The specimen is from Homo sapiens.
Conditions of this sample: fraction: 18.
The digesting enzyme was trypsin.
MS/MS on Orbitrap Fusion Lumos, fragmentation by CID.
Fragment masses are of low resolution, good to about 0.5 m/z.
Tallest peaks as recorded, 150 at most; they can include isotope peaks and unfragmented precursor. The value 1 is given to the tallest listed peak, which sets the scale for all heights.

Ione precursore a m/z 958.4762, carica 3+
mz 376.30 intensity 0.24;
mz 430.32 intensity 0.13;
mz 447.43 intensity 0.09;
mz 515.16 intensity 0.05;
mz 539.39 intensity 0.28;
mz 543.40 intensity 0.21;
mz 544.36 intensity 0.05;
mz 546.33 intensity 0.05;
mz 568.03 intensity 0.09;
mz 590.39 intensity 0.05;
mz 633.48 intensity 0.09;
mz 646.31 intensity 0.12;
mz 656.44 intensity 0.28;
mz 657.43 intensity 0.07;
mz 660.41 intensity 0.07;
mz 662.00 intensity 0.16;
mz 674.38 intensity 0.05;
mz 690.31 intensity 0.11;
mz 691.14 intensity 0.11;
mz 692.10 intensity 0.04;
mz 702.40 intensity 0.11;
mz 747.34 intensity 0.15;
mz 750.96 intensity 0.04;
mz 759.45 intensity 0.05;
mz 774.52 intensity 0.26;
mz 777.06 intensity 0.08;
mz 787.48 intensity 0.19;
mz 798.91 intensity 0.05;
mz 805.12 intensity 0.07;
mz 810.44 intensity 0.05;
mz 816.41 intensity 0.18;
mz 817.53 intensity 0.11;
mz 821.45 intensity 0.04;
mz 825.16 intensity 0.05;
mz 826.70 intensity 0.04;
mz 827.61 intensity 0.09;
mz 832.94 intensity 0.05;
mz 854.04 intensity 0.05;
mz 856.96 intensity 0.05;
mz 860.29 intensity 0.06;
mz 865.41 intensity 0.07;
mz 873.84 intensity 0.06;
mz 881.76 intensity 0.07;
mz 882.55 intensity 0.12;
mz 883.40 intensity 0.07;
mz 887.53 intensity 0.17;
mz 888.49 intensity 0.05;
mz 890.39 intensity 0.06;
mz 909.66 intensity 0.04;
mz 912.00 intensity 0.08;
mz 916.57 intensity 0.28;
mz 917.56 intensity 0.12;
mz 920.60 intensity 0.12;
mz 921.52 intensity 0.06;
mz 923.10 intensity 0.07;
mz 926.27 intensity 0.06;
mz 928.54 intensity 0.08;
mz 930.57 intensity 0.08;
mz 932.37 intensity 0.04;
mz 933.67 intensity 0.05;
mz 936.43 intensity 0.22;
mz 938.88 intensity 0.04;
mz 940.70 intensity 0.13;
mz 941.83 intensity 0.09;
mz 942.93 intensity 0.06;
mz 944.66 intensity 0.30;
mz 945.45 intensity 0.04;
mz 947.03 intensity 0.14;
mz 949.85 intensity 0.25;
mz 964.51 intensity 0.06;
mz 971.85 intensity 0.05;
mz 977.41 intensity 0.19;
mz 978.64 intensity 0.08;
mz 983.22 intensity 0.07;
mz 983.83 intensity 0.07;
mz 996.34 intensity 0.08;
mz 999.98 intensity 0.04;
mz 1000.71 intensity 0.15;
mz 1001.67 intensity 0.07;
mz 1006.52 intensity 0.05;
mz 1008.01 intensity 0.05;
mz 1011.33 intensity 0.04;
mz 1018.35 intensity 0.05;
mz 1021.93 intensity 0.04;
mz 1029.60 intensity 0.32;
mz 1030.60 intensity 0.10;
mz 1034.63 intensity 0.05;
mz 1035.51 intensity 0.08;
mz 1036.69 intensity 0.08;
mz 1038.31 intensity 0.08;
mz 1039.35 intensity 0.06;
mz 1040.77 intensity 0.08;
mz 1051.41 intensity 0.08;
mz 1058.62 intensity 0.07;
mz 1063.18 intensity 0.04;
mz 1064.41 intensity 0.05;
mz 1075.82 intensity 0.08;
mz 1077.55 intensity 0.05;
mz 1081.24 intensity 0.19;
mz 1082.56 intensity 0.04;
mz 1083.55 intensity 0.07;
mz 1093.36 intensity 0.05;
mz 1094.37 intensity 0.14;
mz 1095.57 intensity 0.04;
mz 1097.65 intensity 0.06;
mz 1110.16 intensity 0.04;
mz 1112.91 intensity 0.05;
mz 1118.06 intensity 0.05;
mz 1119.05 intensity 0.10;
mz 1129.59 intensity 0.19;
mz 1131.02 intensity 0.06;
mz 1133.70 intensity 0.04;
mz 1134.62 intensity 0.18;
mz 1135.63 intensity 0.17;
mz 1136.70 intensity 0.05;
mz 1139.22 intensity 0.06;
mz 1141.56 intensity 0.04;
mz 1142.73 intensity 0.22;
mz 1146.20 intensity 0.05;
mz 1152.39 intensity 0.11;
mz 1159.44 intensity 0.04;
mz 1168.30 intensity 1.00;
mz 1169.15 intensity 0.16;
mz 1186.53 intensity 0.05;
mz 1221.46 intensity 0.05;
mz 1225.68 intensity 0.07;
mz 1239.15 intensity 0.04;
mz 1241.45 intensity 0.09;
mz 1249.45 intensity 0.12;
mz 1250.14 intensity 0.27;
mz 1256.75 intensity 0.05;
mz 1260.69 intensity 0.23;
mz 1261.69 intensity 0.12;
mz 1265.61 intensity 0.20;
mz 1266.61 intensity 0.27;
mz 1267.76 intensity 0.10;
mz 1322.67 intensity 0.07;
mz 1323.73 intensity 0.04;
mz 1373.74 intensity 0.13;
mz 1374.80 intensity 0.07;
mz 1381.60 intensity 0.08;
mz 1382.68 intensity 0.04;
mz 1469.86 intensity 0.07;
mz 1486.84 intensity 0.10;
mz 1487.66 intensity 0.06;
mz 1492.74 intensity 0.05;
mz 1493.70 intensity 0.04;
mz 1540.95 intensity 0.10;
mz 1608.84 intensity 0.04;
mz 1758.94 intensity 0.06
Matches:
#1 [+229.1629]-LTTEFVDVMGGLDGDMFNYYK[+229.1629] (99%)
Modified residues: a TMT 6/10/11-plex tag on the N-terminus and a TMT 6/10/11-plex tag on K21; Intensity explained: 32%; Cleavages seen: 15 of 20; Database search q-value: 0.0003; Protein match: Phosphatidylinositol 4-kinase beta (PI4KB, Q9UBF8); Species: Homo sapiens; Precursor neutral mass: 2872.407 Da
What each peak is: y1 +K[+229.1629] 376.30; y2 +Y 539.39; y3 +Y 702.40; y4 +N 816.41; y8 1266.61; y9 +D 1381.60; y12 +GGL 1608.84; y15^2+ +DVM 977.41; b4 674.38; b5 +F 821.45; b6 +V 920.60; b7 +D 1035.51; b8 +V 1134.62; b9 +M 1265.61; b10 +G 1322.67; b10^2+ 662.00; b11^2+ +G 690.31; b12 +L 1492.74; b14^2+ +DG 832.94; b17^2+ +DMF 1029.60; b19^2+ +NY 1168.30; b4-H2O 656.44; b16-H2O^2+ 947.03; b4-H2O M+1 657.43; y4 M+1 817.53; b6 M+1 921.52; b8 M+1 1135.63; y8 M+1 1267.76; b10 M+1 1323.73; y9 M+1 1382.68; b12 M+1 1493.70